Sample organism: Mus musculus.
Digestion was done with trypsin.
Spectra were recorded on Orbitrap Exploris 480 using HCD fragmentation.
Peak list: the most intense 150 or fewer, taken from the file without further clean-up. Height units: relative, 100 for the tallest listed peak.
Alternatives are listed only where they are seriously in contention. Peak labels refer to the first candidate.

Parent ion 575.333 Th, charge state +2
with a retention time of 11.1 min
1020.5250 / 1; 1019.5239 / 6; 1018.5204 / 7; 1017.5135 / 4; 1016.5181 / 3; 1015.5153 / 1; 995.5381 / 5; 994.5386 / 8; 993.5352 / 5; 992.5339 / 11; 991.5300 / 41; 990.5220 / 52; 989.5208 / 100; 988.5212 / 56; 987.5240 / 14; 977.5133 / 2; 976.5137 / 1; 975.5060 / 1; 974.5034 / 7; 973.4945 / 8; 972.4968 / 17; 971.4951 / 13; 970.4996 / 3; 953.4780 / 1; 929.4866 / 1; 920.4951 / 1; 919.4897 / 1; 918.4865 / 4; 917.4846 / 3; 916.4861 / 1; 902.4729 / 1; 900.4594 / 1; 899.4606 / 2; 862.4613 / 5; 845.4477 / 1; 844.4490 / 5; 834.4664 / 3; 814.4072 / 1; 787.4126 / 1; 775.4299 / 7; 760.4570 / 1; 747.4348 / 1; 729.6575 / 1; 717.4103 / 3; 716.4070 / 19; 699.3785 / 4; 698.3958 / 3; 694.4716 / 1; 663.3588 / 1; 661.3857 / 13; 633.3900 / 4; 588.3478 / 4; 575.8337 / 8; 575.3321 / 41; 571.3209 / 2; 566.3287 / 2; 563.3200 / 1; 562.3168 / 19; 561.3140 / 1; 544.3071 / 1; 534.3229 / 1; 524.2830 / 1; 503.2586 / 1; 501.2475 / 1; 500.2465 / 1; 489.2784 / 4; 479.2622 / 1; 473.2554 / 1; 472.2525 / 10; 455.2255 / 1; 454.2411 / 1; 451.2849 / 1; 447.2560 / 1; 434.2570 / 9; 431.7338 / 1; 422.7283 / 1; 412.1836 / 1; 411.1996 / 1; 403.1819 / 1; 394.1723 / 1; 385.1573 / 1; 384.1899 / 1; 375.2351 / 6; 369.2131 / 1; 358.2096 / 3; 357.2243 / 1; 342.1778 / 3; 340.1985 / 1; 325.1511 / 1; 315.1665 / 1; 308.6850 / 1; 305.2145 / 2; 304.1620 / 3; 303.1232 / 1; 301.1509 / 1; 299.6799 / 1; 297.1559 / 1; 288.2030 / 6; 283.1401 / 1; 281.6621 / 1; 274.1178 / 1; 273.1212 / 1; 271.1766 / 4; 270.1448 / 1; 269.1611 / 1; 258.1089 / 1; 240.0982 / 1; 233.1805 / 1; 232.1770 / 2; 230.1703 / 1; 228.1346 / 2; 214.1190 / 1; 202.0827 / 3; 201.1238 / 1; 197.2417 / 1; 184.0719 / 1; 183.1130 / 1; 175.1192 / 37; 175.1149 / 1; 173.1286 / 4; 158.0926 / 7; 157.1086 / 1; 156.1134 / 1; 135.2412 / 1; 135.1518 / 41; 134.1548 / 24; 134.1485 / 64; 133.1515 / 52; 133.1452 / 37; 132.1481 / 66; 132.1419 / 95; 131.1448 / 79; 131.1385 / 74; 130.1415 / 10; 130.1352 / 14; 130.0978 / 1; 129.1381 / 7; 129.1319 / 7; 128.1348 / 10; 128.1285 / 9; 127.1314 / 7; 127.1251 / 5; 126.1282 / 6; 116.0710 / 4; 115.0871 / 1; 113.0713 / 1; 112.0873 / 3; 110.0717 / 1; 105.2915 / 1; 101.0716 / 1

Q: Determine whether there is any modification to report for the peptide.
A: Yes. Mods: a TMTpro tag on the N-terminus.

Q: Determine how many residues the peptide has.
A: 7 amino acid residues.

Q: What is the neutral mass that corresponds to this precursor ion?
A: 1148.651 Da, the result of (m/z minus 1.00728) times 2.

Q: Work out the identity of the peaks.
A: 175.1192 -> y1; 288.2030 -> y2; 375.2351 -> y3; 489.2784 -> y4; 588.3478 -> y5; 716.4070 -> y6; 434.2570 -> b1; 562.3168 -> b2; 661.3857 -> b3; 775.4299 -> b4; 862.4613 -> b5; 157.1086 -> y1-H2O; 158.0926 -> y1-NH3; 271.1766 -> y2-NH3; 357.2243 -> y3-H2O; 358.2096 -> y3-NH3; 472.2525 -> y4-NH3; 571.3209 -> y5-NH3; 698.3958 -> y6-H2O; 699.3785 -> y6-NH3; 544.3071 -> b2-H2O; 844.4490 -> b5-H2O; 534.3229 -> a2; 633.3900 -> a3; 747.4348 -> a4; 834.4664 -> a5; 566.3287 -> parent-H2O²⁺; 575.3321 -> parent²⁺; 283.1401 -> VNS-H2O internal; 297.1559 -> NSI-H2O internal; 301.1509 -> VNS internal; 315.1665 -> NSI internal; 342.1778 -> QVN internal; 101.0716 -> Imm-Q; 112.0873 -> Imm-R-NH3; 305.2145 -> intact tag; 126.1282 -> reporter; 127.1251 -> reporter; 127.1314 -> reporter; 128.1285 -> reporter; 128.1348 -> reporter; 129.1319 -> reporter; 129.1381 -> reporter; 130.1352 -> reporter; 130.1415 -> reporter; 131.1385 -> reporter; 131.1448 -> reporter; 132.1419 -> reporter; 132.1481 -> reporter; 133.1452 -> reporter; 133.1515 -> reporter; 134.1485 -> reporter; 134.1548 -> reporter; 135.1518 -> reporter; 473.2554 -> y4-NH3 13C; 563.3200 -> b2 13C; 575.8337 -> parent²⁺ 13C; 717.4103 -> y6 13C; 845.4477 -> b5-H2O 13C

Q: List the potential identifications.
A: (+304.21)-EQVNSIR
Posterior probability: 90%
Alternative assignments: (+304.21)-EQVNSLR - 10%
Leucine and isoleucine cannot be told apart here.

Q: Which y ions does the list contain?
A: y1, y2, y3, y4, y5 and y6.

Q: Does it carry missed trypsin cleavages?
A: There are none.

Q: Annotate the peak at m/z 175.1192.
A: That peak, m/z 175.1192, is y1: the last residue (R), charge 1+.